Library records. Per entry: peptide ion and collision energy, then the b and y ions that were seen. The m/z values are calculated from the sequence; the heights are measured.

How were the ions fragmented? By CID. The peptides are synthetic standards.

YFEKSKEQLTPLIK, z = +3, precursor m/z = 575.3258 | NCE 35
187.144  3 (y3^2)
260.197  4 (y2)
284.642  9 (b4^2)
311.139  16 (b2)
342.736  1 (y6^2)
373.281  3 (y3)
406.766  3 (y7^2)
440.182  7 (b3)
456.727  4 (b7^2)
470.334  18 (y4)
471.287  4 (y8^2)
520.756  31 (b8^2)
535.334  7 (y9^2)
568.277  4 (b4)
627.822  5 (b10^2)
642.898  35 (y11^2)
655.309  3 (b5)
676.348  8 (b11^2)
684.465  12 (y6)
707.419  100 (y12^2)
732.890  16 (b12^2)
780.953  22 (y13^2)
783.404  4 (b6)
789.432  20 (b13^2)
812.524  8 (y7)
912.446  1 (b7)
941.567  5 (y8)
1156.694  1 (y10)
1254.636  3 (b10)

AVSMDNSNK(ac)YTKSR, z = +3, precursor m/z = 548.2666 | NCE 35
171.113  3 (b2)
491.294  10 (y4)
513.272  1 (y8^2)
570.294  3 (y9^2)
627.807  7 (y10^2)
693.328  5 (y11^2)
736.844  100 (y12^2)

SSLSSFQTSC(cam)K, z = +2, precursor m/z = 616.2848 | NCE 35
288.155  5 (b3)
307.143  5 (y2)
312.145  1 (y5^2)
375.187  9 (b4)
394.175  13 (y3)
462.219  3 (b5)
472.711  2 (y8^2)
495.223  20 (y4)
529.253  23 (y9^2)
572.769  3 (y10^2)
609.288  1 (b6)
623.282  6 (y5)
737.346  5 (b7)
770.350  27 (y6)
838.394  5 (b8)
857.382  43 (y7)
925.426  2 (b9)
944.414  100 (y8)
1057.498  5 (y9)
1085.457  3 (b10)

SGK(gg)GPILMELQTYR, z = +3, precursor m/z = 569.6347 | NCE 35
169.595  2 (y2^2)
175.119  7 (y1)
271.140  2 (b5^2)
284.148  8 (y4^2)
327.682  3 (b6^2)
338.182  74 (y2)
340.690  19 (y5^2)
384.224  31 (b7^2)
387.199  36 (b3)
405.211  7 (y6^2)
439.230  100 (y3)
444.220  12 (b4)
449.744  55 (b8^2)
470.731  61 (y7^2)
514.266  83 (b9^2)
527.273  45 (y8^2)
541.273  16 (b5)
632.342  10 (y10^2)
634.837  49 (b11^2)
654.357  62 (b6)
660.853  17 (y11^2)
680.373  85 (y5)
685.361  29 (b12^2)
766.893  9 (b13^2)
767.441  94 (b7)
781.922  7 (y12^2)
809.415  67 (y6)
810.432  22 (y13^2)
898.482  20 (b8)
940.456  25 (y7)
1027.524  18 (b9)
1053.540  2 (y8)
1140.608  4 (b10)

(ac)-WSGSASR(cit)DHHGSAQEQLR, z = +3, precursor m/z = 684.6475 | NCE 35
316.129  4 (b2)
373.151  4 (b3)
416.262  2 (y3)
460.183  3 (b4)
513.260  16 (y9^2)
514.215  4 (b9^2)
531.220  3 (b5)
545.304  3 (y4)
581.789  15 (y10^2)
582.745  5 (b10^2)
611.255  6 (b11^2)
618.252  3 (b6)
639.303  35 (y11^2)
654.771  16 (b12^2)
673.363  64 (y5)
717.845  3 (y12^2)
744.400  4 (y6)
754.319  2 (b14^2)
761.361  33 (y13^2)
775.337  3 (b7)
796.880  29 (y14^2)
818.840  3 (b15^2)
831.432  9 (y7)
840.396  20 (y15^2)
868.907  36 (y16^2)
882.870  4 (b16^2)
888.453  5 (y8)
890.364  1 (b8)
912.423  100 (y17^2)
939.412  3 (b17^2)
1027.423  2 (b9)
1162.571  3 (y10)

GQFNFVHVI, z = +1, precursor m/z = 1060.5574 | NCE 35
368.229  5 (y3)
467.298  2 (y4)
594.267  1 (b5)
693.336  3 (b6)
728.409  2 (y6)
830.394  28 (b7)
875.477  2 (y7)
929.463  100 (b8)

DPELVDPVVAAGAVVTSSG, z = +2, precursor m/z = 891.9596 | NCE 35
342.130  9 (b3)
351.151  13 (y4)
450.219  24 (y5)
455.214  24 (b4)
549.288  17 (y6)
554.282  100 (b5)
620.325  7 (y7)
669.309  28 (b6)
677.346  30 (y8)
748.384  52 (y9)
766.362  6 (b7)
819.421  100 (y10)
865.430  48 (b8)
918.489  22 (y11)
964.499  74 (b9)
1017.557  2 (y12)
1035.536  46 (b10)
1106.573  39 (b11)
1114.610  31 (y13)
1163.594  11 (b12)
1229.637  81 (y14)
1234.631  33 (b13)
1328.706  9 (y15)
1333.700  39 (b14)
1432.768  28 (b15)